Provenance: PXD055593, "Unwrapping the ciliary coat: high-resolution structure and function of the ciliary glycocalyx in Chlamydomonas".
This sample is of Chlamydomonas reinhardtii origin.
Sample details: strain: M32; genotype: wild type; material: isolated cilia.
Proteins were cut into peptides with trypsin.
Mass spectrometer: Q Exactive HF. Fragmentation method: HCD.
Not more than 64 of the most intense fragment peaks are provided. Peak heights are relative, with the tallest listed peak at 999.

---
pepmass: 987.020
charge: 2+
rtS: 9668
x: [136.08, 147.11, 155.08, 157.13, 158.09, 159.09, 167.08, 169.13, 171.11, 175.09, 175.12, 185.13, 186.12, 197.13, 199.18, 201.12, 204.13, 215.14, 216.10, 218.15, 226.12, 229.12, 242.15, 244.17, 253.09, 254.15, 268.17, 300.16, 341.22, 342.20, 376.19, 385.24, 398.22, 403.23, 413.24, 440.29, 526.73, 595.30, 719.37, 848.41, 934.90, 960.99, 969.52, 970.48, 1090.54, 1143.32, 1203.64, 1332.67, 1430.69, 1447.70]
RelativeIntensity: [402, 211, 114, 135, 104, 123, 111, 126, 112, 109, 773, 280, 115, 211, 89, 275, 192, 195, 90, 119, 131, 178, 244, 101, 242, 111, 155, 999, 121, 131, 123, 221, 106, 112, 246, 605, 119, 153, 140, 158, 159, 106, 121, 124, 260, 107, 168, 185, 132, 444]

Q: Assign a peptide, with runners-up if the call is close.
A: LADLIDEINKEQTSLDR [0.99]

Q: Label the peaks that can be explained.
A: b3 (300.16), y1 (175.12), y12 (1447.70), b2 (185.13), internal-SL (201.12), y9 (1090.54), b4 (413.24), a4 (385.24), y11 (1332.67), internal-DL (229.12), y10 (1203.64), y7 (848.41), y6 (719.37), a2 (157.13), y12-NH3 (1430.69), internal-DLI (342.20), y3 (403.23), y1-NH3 (158.09)

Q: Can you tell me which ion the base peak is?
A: The ion at m/z 300.16 is b3, corresponding to the first 3 residues (LAD), charge 1+.

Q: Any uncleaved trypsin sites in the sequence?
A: Total missed: 1 (after K10).

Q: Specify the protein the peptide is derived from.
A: Dynein beta chain, flagellar outer arm (ODA4, Q39565), residues 1806 to 1822; it is shared, with other genes numbering 1.